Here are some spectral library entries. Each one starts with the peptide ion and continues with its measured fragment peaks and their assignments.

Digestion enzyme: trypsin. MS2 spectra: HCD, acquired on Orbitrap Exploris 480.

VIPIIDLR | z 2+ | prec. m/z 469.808
120.081 6
158.093 1 y1-NH3
171.114 2
175.119 7 y1
183.150 48 internal-IP-CO
183.171 1
185.144 1
185.166 53 a2
185.187 2
211.145 23 internal-IP
213.161 13 b2
271.177 2 y2-NH3
282.169 2
288.205 68 y2
322.189 1
324.231 3 internal-IPI
363.671 1
363.686 1
363.731 63 y6^2
403.233 8 y3
423.241 2
439.257 14 internal-PIID
478.244 2
499.288 1 y4-NH3
516.316 59 y4
538.266 2
552.343 1 internal-PIIDL
563.333 2
582.344 1
583.784 1
591.332 2
629.401 33 y5
653.292 2
709.427 2 y6-NH3
710.418 1
726.454 100 y6
727.623 1
768.409 1
825.425 5
826.439 3
Estimated probability: 99%

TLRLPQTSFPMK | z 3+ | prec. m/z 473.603
101.072 6 Q immonium
110.072 4
120.081 35 F immonium
129.103 25 y1-H2O
130.087 9 y1-NH3
131.119 5
136.077 4
143.119 7
147.114 23 y1
159.093 6
175.120 9
187.145 41 a2
201.106 5 internal-PM-CO
215.141 5 b2
221.130 100
226.120 5 internal-PQ
228.670 7
229.102 9 internal-PM
242.152 4
242.670 5 b4^2
244.167 9
249.125 26
277.197 6
278.155 6 y2
291.195 12 b5^2
299.708 6
320.162 7
341.221 69
355.224 8 b6^2
371.244 13 b3
375.208 55 y3
384.274 5
408.728 6
423.734 4
442.270 17
456.335 6 a4
459.734 5
461.922 5
462.257 7
464.738 6
467.309 5
484.327 33 b4
495.310 4 internal-RLPQ
522.271 13 y4
574.818 6
588.693 5
593.826 4 y10-H2O^2
594.324 14 y10-NH3^2
598.405 7
602.833 21 y10^2
609.311 14 y5
628.346 14
650.365 5 y11-H2O^2
650.865 9 y11-NH3^2
659.377 9 y11^2
699.386 85
706.393 21
709.437 14 b6
710.350 24 y6
817.430 6
821.400 6 y7-NH3
830.463 5
834.458 4
846.455 6
Estimated probability: 99%

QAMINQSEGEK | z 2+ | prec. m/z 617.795
101.071 9 a1
104.053 20 M immonium
110.072 3
129.103 16 y1-H2O
130.087 6 y1-NH3
147.114 14 y1
154.098 9
155.082 15
172.108 19 a2
182.093 20 b2-H2O
183.078 5 b2-NH3
200.104 20 b2
209.093 3
217.138 9 internal-MI-CO
226.121 3
228.136 3 internal-IN
235.121 4
243.111 7 internal-NQ
245.133 3 internal-MI
258.147 3 y2-H2O
313.135 6 b3-H2O
314.119 18 b3-NH3
331.145 18 b3
333.178 16 y3
345.691 3
359.175 3 internal-MIN
399.208 9
426.217 6 b4-H2O
427.207 6 b4-NH3
444.216 3 y4-H2O
462.221 7 y4
540.263 4 b5-H2O
549.255 28 y5
586.309 3
599.788 4
600.281 7
600.773 4
608.659 3
608.788 93 parent-H2O^2
659.303 5 y6-H2O
660.284 11 y6-NH3
668.325 3 b6-H2O
677.315 15 y6
687.302 2
755.362 3
756.324 6
773.352 3
774.329 16 y7-NH3
787.403 2
791.357 100 y7
795.910 4
802.325 6
884.398 4 b8-H2O
887.429 5
888.407 2
904.442 34 y8
915.403 3
941.417 4 b9-H2O
1018.455 2 y9-NH3
1035.481 45 y9
1070.461 7 b10-H2O
1106.531 11
1107.515 6
1143.590 3
Estimated probability: 99%